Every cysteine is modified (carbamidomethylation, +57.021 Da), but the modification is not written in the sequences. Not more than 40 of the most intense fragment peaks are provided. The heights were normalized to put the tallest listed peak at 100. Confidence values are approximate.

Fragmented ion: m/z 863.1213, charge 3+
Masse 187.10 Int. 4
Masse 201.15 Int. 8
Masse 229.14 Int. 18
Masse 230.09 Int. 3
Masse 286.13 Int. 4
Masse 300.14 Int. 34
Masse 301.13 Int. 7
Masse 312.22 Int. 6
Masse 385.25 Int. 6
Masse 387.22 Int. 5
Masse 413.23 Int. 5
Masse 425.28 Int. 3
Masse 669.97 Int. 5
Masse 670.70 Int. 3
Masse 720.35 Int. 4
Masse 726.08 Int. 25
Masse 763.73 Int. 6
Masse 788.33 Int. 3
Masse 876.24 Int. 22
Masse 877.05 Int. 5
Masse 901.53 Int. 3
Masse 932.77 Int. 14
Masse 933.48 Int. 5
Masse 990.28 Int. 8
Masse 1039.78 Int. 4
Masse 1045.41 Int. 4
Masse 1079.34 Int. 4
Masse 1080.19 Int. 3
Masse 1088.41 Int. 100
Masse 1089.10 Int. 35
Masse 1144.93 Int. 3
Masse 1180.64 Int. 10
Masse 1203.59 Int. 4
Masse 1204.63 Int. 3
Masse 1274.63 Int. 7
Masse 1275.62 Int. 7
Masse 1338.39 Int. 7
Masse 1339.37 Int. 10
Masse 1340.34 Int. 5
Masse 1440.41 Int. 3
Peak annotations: 187.10 is y3++ | 201.15 is a2 | 229.14 is b2 | 300.14 is b3 | 385.25 is a4 | 413.23 is b4 | 726.08 is y20+++ | 876.24 is y16++ | 932.77 is y17++ | 990.28 is y18++ | 1039.78 is y19++ | 1088.41 is y20++ | 1144.93 is y21++ | 1203.59 is y11 | 1204.63 is y11 iso1 | 1274.63 is y12
Putative peptide: VEALPVDLPEHIASASFETHAVVR
Probability: 90%
Modifications: none
Calculated monoisotopic mass: 2586.3442 Da
Error: -0.8 ppm
Explained intensity: 64%
Bonds covered: 10 of 23
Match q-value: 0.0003
From protein: Vitellogenin 6 precursor (vtg6, A0A8M1NG90)
Residues: 908-931
Precursor neutral mass: 2586.342 Da
Order not shown by the fragments: V1-E2, P9-I12, S14-A21, V22-R24

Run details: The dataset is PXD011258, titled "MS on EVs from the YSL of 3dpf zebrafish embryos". The sample analysed here came from Danio rerio. Recorded for this sample: material: extracellular vesicles. Cleavage enzyme: trypsin. Mass spectrometer LTQ Orbitrap, fragmentation HCD. Low-resolution MS/MS; allow 0.5 m/z on fragment masses.